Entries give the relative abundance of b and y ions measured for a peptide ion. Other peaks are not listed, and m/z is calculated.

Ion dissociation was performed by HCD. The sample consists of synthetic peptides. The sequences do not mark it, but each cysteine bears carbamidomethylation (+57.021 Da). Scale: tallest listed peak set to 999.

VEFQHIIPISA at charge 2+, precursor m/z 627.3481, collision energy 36
m/z 754.388 | i 999 | annotation b6 / m/z 641.304 | i 924 | annotation b5 / m/z 177.087 | i 747 | annotation y2 / m/z 867.472 | i 637 | annotation b7 / m/z 387.224 | i 231 | annotation y4
m/z 229.118 | i 176 | annotation b2 / m/z 377.698 | i 80 | annotation b6++ / m/z 321.156 | i 77 | annotation b5++ / m/z 504.245 | i 65 | annotation b4 / m/z 290.171 | i 41 | annotation y3
m/z 376.187 | i 41 | annotation b3 / m/z 964.525 | i 40 | annotation b8 / m/z 482.766 | i 39 | annotation b8++ / m/z 1077.609 | i 36 | annotation b9 / m/z 434.240 | i 28 | annotation b7++
m/z 500.308 | i 17 | annotation y5

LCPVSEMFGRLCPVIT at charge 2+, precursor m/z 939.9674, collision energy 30
m/z 274.122 | i 999 | annotation b2 / m/z 1177.549 | i 719 | annotation b10 / m/z 1605.813 | i 676 | annotation y14 / m/z 1409.692 | i 588 | annotation y12 / m/z 589.278 | i 442 | annotation b10++
m/z 1062.576 | i 329 | annotation y9 / m/z 1450.664 | i 277 | annotation b12 / m/z 1193.617 | i 273 | annotation y10 / m/z 915.508 | i 263 | annotation y8 / m/z 429.271 | i 254 | annotation y4
m/z 233.150 | i 245 | annotation y2 / m/z 470.243 | i 196 | annotation b4 / m/z 1290.633 | i 154 | annotation b11 / m/z 1322.660 | i 146 | annotation y11 / m/z 1508.760 | i 85 | annotation y13
m/z 858.487 | i 71 | annotation y7 / m/z 803.410 | i 67 | annotation y14++ / m/z 371.175 | i 66 | annotation b3 / m/z 725.836 | i 33 | annotation b12++

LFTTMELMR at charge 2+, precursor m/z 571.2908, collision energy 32
m/z 881.422 | i 999 | annotation y7 / m/z 780.374 | i 348 | annotation y6 / m/z 679.327 | i 257 | annotation y5 / m/z 261.160 | i 200 | annotation b2 / m/z 1028.490 | i 176 | annotation y8
m/z 548.286 | i 145 | annotation y4 / m/z 175.119 | i 107 | annotation y1 / m/z 419.243 | i 93 | annotation y3 / m/z 362.207 | i 32 | annotation b3 / m/z 306.159 | i 27 | annotation y2
m/z 390.691 | i 15 | annotation y6++

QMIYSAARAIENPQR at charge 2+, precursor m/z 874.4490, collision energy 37
m/z 175.119 | i 999 | annotation y1 / m/z 260.106 | i 925 | annotation b2 / m/z 514.273 | i 800 | annotation y4 / m/z 400.230 | i 527 | annotation y3 / m/z 1234.625 | i 420 | annotation b11
m/z 827.437 | i 387 | annotation y7 / m/z 373.190 | i 382 | annotation b3 / m/z 1348.668 | i 260 | annotation b12 / m/z 756.400 | i 213 | annotation y6 / m/z 810.420 | i 166 | annotation y14++
m/z 606.826 | i 164 | annotation y11++ / m/z 643.316 | i 103 | annotation y5 / m/z 921.461 | i 90 | annotation b8 / m/z 688.357 | i 78 | annotation y12++ / m/z 1573.779 | i 67 | annotation b14